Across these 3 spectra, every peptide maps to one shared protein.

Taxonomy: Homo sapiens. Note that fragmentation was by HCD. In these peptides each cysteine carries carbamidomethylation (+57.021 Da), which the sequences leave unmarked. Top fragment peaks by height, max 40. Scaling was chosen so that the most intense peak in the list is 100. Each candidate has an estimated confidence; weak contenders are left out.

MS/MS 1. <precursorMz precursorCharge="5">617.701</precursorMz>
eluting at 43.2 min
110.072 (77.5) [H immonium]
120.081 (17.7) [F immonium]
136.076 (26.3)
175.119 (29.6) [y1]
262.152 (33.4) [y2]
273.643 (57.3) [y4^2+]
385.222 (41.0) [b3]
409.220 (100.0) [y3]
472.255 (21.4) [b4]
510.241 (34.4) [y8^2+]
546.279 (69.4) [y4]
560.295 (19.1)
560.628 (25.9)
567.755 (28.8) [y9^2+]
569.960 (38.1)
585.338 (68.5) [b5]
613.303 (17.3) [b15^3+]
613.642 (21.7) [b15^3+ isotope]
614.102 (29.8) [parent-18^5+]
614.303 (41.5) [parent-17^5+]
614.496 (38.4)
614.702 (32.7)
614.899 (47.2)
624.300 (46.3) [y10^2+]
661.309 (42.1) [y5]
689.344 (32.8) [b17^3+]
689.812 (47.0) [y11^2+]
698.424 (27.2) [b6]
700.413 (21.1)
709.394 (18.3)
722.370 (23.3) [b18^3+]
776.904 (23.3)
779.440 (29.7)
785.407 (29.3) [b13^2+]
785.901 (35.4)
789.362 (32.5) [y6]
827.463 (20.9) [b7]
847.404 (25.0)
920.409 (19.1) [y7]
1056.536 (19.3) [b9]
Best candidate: RIDSLLENDRQQTHMLDVMQDHFSR
Conf.: 99%

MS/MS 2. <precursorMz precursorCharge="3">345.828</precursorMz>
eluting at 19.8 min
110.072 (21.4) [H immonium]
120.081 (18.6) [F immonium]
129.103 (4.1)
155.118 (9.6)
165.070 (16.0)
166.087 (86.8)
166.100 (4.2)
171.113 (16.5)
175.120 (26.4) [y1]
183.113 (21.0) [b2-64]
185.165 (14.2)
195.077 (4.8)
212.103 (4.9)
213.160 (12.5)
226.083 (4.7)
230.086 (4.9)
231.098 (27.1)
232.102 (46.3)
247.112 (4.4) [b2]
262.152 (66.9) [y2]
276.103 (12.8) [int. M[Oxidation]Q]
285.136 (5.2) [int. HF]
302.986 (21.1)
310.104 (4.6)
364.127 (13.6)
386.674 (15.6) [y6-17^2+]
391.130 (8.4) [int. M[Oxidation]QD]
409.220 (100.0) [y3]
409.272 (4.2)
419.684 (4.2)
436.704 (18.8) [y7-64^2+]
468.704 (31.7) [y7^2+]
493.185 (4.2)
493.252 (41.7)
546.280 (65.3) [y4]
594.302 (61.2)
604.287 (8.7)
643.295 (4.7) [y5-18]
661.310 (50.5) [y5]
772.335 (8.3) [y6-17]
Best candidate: VM[Oxidation]QDHFSR
Conf.: 99%

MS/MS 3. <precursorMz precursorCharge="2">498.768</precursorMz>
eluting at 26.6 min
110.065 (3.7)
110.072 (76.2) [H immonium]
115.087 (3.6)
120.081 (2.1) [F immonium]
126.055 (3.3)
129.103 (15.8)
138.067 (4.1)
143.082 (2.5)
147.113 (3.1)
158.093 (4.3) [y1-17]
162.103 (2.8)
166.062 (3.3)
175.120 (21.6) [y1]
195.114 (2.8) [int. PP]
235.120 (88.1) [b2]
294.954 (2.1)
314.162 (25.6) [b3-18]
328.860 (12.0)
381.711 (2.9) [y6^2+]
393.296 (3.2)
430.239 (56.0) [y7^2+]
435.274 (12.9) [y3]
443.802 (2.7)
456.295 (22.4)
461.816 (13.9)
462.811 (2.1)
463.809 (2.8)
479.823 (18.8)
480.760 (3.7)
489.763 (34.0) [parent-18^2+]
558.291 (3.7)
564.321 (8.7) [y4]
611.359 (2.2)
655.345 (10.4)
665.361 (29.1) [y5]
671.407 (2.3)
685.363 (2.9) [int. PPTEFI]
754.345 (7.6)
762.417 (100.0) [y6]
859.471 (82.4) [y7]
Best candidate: HPPTEFIR
Conf.: 99%

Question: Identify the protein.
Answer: Clusterin (CLU, P10909).

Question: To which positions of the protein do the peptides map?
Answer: RIDSLLENDRQQTHMLDVMQDHFSR (158-182), VMQDHFSR (175-182), HPPTEFIR (269-276).

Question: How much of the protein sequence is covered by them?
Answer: covered=33; length=449 residues; coverage=7%